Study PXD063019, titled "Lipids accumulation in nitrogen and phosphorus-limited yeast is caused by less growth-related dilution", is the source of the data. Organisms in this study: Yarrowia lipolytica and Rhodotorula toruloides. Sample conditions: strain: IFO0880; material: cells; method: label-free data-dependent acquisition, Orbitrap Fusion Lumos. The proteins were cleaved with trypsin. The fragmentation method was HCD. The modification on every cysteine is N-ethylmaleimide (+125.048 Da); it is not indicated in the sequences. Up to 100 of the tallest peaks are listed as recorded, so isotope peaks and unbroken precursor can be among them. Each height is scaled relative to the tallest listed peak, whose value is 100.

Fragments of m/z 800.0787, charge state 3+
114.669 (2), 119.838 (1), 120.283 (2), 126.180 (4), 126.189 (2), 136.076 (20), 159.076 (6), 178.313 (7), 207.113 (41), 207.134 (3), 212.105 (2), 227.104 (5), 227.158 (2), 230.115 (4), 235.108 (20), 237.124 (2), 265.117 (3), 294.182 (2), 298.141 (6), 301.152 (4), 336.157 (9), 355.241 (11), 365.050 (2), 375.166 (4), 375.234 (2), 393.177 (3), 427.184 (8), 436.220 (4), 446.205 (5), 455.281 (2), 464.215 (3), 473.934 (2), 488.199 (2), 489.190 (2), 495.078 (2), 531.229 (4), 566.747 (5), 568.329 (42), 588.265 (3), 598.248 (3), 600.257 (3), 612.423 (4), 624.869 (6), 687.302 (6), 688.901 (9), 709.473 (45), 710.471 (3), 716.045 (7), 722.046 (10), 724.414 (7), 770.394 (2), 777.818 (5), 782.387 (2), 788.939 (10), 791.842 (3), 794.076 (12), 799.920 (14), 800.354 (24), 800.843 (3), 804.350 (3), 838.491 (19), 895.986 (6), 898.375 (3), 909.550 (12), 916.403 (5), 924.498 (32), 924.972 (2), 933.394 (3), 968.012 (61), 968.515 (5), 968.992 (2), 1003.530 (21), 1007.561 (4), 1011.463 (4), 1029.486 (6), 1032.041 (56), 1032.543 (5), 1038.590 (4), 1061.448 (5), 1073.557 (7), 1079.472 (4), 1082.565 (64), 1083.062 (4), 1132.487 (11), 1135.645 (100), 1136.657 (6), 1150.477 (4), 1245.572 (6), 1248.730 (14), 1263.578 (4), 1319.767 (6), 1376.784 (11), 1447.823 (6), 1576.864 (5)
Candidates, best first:
1) AYTGASGDVEAGALPEAEPPVLRK (confidence 0.99)
Chemical formula: C105H168N28O36
Monoisotopic mass: 2397.2176 Da
Error: -1.4 ppm
Intensity explained: 82%
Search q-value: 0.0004
Ions assigned: 136.076 = imm. Y | 159.076 = int(TG) | 207.113 = a2 | 212.105 = int(TGA-H2O) | 227.104 = int(PE) | 230.115 = int(TGA) | 235.108 = b2 | 237.124 = int(YT-CO) | 265.117 = int(YT) | 294.182 = int(PPV) | 298.141 = int(PEA) | 336.157 = b3 | 355.241 = y6(2+) | 375.166 = b4-H2O | 393.177 = b4 | 427.184 = int(PEAE) | 436.220 = a5 | 446.205 = b5-H2O | 455.281 = y8(2+) | 464.215 = b5 | 568.329 = y10(2+) | 612.423 = y5 | 624.869 = y11(2+) | 688.901 = y13(2+) | 709.473 = y6 | 710.471 = y6+i | 722.046 = y22(3+) | 724.414 = y14(2+) | 788.939 = y15(2+) | 794.076 = p-H2O(3+) | 804.350 = b9-H2O | 895.986 = y17(2+) | 909.550 = y8 | 924.498 = y18(2+) | 933.394 = b10-H2O | 968.012 = y19(2+) | 968.515 = y19(2+)+i | 1003.530 = y20(2+) | 1032.041 = y21(2+) | 1032.543 = y21(2+)+i | 1038.590 = y9 | 1061.448 = b12-H2O | 1073.557 = y22-H2O(2+) | 1079.472 = b12 | 1082.565 = y22(2+) | 1083.062 = y22(2+)+i | 1132.487 = b13-H2O | 1135.645 = y10 | 1136.657 = y10+i | 1245.572 = b14-H2O | 1248.730 = y11 | 1263.578 = b14 | 1319.767 = y12 | 1376.784 = y13 | 1447.823 = y14 | 1576.864 = y15